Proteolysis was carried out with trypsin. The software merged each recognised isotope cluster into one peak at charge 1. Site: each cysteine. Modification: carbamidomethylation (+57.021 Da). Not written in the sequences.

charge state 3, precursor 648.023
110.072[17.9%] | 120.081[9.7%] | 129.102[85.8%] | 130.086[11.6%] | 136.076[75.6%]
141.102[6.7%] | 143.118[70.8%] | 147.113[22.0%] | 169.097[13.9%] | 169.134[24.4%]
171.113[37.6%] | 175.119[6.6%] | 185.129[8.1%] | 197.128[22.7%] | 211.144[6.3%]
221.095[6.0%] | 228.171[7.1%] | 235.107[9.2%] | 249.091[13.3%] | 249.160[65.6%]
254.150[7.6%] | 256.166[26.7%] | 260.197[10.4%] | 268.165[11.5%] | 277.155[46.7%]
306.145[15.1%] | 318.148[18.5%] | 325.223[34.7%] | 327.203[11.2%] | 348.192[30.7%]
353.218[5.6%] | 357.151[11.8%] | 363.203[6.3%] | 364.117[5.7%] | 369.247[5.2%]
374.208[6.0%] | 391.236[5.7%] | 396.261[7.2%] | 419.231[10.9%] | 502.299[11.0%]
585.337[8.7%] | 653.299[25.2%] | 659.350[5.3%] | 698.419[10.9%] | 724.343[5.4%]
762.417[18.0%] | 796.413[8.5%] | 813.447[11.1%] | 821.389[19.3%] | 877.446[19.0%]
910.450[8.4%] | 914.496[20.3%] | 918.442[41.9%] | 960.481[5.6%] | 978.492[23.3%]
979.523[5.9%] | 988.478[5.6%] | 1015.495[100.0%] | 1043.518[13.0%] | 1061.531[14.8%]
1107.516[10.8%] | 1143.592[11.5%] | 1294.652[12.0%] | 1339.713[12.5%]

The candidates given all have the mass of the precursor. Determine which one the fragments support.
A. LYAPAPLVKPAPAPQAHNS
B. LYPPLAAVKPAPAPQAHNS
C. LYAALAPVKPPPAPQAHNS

(C)

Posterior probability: 0.99
Marked peaks: 110.072 imm H; 136.076 imm Y; 141.102 int AP-CO; 169.097 int AP; 169.134 int PV-CO; 185.129 int AL; 197.128 int PV; 228.171 int VK; 235.107 int YA; 249.160 a2; 256.166 int AAL; 268.165 int APV; 277.155 b2; 306.145 int YAA; 318.148 y6-H2O++; 325.223 int PVK; 327.203 int AALA; 348.192 b3; 353.218 int ALAP; 357.151 y3; 363.203 int PPPA; 391.236 a4; 396.261 int APVK; 419.231 b4; 585.337 b6-H2O; 653.299 y6; 724.343 y7; 762.417 y15++; 821.389 y8; 918.442 y9; 1015.495 y10; 1143.592 y11; 1339.713 y13